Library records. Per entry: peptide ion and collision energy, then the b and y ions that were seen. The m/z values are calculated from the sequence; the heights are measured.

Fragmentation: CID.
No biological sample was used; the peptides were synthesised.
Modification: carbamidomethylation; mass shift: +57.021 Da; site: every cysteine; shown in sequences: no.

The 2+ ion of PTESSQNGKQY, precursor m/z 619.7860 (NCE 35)
182.081 4 y1
199.108 25 b2
310.140 64 y2
328.150 27 b3
369.182 4 y6^2
415.182 28 b4
438.235 18 y3
456.215 8 y8^2
465.220 4 b9^2
495.256 88 y4
502.214 19 b5
520.736 100 y9^2
571.260 6 y10^2
609.299 17 y5
630.273 28 b6
737.358 3 y6
744.316 6 b7
801.337 2 b8
824.390 18 y7
911.422 23 y8
929.432 72 b9
1040.464 28 y9
1057.491 3 b10
1141.512 6 y10

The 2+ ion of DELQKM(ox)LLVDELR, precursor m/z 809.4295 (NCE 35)
245.077 8 b2
288.203 23 y2
358.161 12 b3
372.716 1 y6^2
381.179 1 b6^2
417.246 33 y3
429.258 1 y7^2
486.219 9 b4
494.263 1 b8^2
502.776 3 y8^2
532.273 35 y4
566.823 15 y9^2
601.310 4 b10^2
614.314 7 b5
630.853 7 y10^2
631.341 44 y5
665.832 1 b11^2
687.395 46 y11^2
722.374 3 b12^2
744.425 37 y6
751.916 100 y12^2
761.350 9 b6
857.509 43 y7
874.434 6 b7
987.518 10 b8
1004.544 54 y8
1086.586 14 b9
1132.639 35 y9
1201.613 20 b10
1260.698 7 y10
1330.656 8 b11
1373.782 1 y11
1443.740 4 b12

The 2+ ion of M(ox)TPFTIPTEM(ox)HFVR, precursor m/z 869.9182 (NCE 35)
249.090 1 b2
274.187 1 y2
346.143 2 b3
421.256 2 y3
468.224 1 y7^2
493.212 2 b4
516.750 2 y8^2
558.315 3 y4
573.292 1 y9^2
594.259 3 b5
623.816 2 y10^2
697.350 2 y11^2
705.350 13 y5
707.343 7 b6
733.328 1 b12^2
745.877 49 y12^2
782.862 1 b13^2
796.401 3 y13^2
804.396 2 b7
834.393 4 y6
905.444 1 b8
935.440 1 y7
1032.493 100 y8
1034.486 2 b9
1145.577 7 y9
1181.522 1 b10
1246.625 5 y10
1318.581 1 b11
1393.693 1 y11
1465.649 1 b12
1490.746 5 y12
1564.717 2 b13
1591.794 1 y13

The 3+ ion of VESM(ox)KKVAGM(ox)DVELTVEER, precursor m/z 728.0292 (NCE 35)
217.106 1 y3^2
229.118 8 b2
296.144 1 b5^2
304.162 21 y2
316.150 3 b3
317.164 1 y5^2
360.191 2 b6^2
433.204 16 y3
438.227 3 y7^2
445.244 7 b8^2
463.186 3 b4
532.273 27 y4
545.275 3 y9^2
547.273 6 b10^2
591.281 8 b5
604.786 40 b11^2
633.320 59 y5
647.303 4 y11^2
654.320 27 b12^2
682.822 17 y12^2
718.842 49 b13^2
719.376 46 b6
732.356 1 y13^2
746.404 57 y6
775.384 12 b14^2
796.403 8 y14^2
818.444 11 b7
825.907 8 b15^2
860.451 11 y15^2
875.442 100 b16^2
875.447 100 y7
889.481 11 b8
933.969 5 y16^2
939.963 14 b17^2
946.503 7 b9
974.515 32 y8
977.485 44 y17^2
1004.484 8 b18^2
1042.006 12 y18^2
1089.542 16 y9
1093.538 2 b10
1208.565 4 b11
1236.578 1 y10
1293.599 3 y11
1307.633 2 b12
1364.636 1 y12
1436.676 1 b13
1463.705 1 y13
1549.760 1 b14
1591.800 1 y14

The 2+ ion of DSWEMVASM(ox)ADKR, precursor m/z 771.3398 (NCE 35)
303.214 84 y2
389.146 10 b3
418.241 6 y3
447.229 7 y8^2
489.278 9 y4
512.749 16 y9^2
518.188 27 b4
577.271 14 y10^2
636.313 18 y5
649.229 30 b5
670.310 38 y11^2
684.284 2 b12^2
713.826 100 y12^2
723.345 67 y6
748.297 39 b6
794.383 95 y7
819.334 21 b7
893.451 58 y8
906.366 13 b8
1024.491 47 y9
1053.402 12 b9
1124.439 8 b10
1153.534 15 y10
1239.466 27 b11
1339.613 1 y11
1367.561 3 b12

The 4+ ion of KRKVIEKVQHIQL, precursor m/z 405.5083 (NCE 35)
132.102 3 y1
143.105 1 b2^2
171.460 1 b4^3
207.153 1 b3^2
209.155 1 b5^3
252.169 1 b6^3
256.687 1 b4^2
260.160 1 y2
285.203 1 b2
289.180 1 y7^3
294.868 1 b7^3
313.229 1 b5^2
319.685 1 y5^2
327.890 1 b8^3
332.194 1 y8^3
370.577 1 b9^3
373.245 23 y3
377.750 1 b6^2
413.298 1 b3
416.263 9 b10^3
433.266 1 y7^2
441.798 1 b7^2
445.610 1 y11^3
453.958 22 b11^3
491.332 13 b8^2
496.644 100 b12^3
510.303 1 y4
512.367 1 b4
554.330 1 y9^2
555.361 1 b9^2
603.864 1 y10^2
623.891 1 b10^2
625.451 1 b5
638.362 1 y5
667.911 1 y11^2
680.433 2 b11^2
737.430 1 y6
745.962 1 y12^2
754.493 1 b6
865.525 1 y7
981.657 1 b8